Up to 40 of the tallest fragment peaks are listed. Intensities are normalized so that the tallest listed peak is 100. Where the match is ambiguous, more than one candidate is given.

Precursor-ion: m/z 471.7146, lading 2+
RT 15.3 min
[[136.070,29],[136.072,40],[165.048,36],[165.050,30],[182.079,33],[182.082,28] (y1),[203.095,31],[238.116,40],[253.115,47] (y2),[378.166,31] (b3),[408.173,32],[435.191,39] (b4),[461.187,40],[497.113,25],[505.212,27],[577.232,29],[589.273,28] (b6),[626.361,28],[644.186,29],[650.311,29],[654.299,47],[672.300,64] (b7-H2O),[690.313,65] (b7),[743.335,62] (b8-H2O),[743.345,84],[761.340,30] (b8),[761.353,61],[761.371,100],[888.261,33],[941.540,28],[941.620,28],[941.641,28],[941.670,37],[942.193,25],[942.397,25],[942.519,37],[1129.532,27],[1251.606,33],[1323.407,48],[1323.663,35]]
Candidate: TEFGPGTAY
Confidence: 99%
Competing matches: none
Modified residues: none
Mass error: +1.7 ppm
Share of listed intensity explained: 25%
Bonds covered: 5 of 8
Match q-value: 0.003
Protein match: Endophilin-B1 (SH3GLB1, Q9Y371)
Residues: 106-114
Organism: Homo sapiens
Order not fixed by the main ion series: T1-F3, P5-G6

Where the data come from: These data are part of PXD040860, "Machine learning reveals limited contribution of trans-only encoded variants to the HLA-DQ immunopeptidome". The sample analysed here came from Homo sapiens. HLA-DQ affinity purification with SPVL3 antibody from cell pellets, acid elution, offline C18 RP-HPLC fractionation at pH 2 (2-min fractions), with iRT peptides added; nanoLC C18 gradient, TripleTOF 5600, positive mode IDA with CID. Recorded for this sample: run type: fraction series; strain: IHW09061; material: HLA-homozygous B lymphoblastoid cells; medium: RPMI with 15% fetal bovine serum and sodium pyruvate; extract: HLA-DQ-bound peptides (SPVL3 antibody affinity eluate); fraction: RP-HPLC fraction 19. A protease was not used on the sample before the peptides were measured. Tandem mass spectra were obtained on TripleTOF 5600.